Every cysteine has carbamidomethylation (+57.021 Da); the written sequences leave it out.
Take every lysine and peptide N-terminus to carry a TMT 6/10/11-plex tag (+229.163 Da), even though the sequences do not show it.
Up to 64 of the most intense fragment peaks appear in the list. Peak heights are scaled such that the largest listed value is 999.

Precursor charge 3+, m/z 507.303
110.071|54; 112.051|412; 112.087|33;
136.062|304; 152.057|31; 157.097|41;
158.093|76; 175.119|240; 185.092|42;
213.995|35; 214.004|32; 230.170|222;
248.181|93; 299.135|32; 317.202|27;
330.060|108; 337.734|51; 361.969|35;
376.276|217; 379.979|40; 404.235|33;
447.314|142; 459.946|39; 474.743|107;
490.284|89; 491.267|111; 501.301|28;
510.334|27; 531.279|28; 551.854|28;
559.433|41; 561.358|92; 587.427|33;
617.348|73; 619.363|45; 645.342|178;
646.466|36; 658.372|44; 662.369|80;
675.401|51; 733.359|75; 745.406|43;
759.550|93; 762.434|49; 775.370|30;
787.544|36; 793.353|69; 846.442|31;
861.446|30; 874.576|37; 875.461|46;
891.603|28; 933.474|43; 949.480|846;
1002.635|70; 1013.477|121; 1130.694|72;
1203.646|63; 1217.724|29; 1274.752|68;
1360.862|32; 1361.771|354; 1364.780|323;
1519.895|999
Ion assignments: 175.119 y1 +R, 733.359 y7, 846.442 y8 +I, 933.474 y9 +S, 587.427 b1 +K, 337.734 b2++ +S, 787.544 b3 +I, 874.576 b4 +S, 1002.635 b5 +Q, 1130.694 b6 +Q, 1217.724 b7 +S, 1274.752 b8 +G, 158.093 y1-NH3, 559.433 a1, 646.466 a2, 759.550 a3, 501.301 parent-H2O+++, 1519.895 parent, 112.087 imm. R-NH3, 230.170 cleaved tag
Potential peptides:
- KSISQQSGAR [confident]
Molecular formula: C58[13C]8H116N18[15N]2O20
Share of listed intensity explained: 33%
Cleavages seen: 9 of 9
Protein's organism: Homo sapiens
Peptide ends: one end was not made by the enzyme

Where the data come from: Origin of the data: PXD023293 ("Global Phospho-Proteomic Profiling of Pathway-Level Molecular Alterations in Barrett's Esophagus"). The sample under study is from Homo sapiens. Experimental condition: material: esophageal biopsy; multiplexed: Barrett's esophagus, paired adjacent normal and non-Barrett's control biopsies. Protein cleavage by trypsin. Mass spectrometer: Q Exactive HF-X. Peaks come from MaxQuant's processed lists, in which most multiply charged fragments are given as 1+.